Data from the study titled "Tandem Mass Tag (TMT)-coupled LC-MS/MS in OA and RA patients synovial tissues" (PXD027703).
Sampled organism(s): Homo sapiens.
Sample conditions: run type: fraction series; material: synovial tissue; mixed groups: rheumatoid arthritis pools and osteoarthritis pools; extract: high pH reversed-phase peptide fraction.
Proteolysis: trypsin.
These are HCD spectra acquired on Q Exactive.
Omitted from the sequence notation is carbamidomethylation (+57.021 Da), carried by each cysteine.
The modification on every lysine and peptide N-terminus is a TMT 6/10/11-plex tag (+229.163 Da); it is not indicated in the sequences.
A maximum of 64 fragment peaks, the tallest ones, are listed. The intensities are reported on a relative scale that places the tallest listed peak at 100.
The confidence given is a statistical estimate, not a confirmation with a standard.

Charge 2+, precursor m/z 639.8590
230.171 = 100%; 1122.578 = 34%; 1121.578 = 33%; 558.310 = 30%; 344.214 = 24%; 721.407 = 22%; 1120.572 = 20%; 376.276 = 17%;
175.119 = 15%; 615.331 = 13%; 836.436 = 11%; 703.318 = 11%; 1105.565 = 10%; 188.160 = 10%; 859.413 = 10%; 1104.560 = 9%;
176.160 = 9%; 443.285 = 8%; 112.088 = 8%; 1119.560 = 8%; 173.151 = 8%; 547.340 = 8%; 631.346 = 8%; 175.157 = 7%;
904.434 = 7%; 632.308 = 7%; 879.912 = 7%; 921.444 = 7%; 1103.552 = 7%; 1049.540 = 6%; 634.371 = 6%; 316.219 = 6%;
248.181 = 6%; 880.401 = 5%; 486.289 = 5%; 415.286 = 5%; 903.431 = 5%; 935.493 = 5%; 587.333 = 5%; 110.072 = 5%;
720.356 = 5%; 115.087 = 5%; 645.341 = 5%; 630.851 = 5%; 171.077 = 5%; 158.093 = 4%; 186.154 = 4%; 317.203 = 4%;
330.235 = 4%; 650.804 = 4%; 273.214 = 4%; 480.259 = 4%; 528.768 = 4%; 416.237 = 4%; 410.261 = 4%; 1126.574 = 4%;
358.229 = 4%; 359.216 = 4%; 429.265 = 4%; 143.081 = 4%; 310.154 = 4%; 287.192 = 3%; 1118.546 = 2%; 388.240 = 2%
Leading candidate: NVDSSGNK [almost certain]
Mass error: +4.2 ppm
Bonds covered: 6 of 7
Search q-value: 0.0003
Taxon: Homo sapiens
Peak labels: whole tag (230.171) | b3 (558.310) | b1 (344.214) | y5 (721.407) | y1 (376.276) | y6 (836.436) | b2 (443.285) | y3 (547.340) | precursor-NH3(2+) (631.346) | y4 (634.371) | a1 (316.219) | a2 (415.286) | b7 (903.431) | y7 (935.493) | b4 (645.341) | precursor-H2O(2+) (630.851)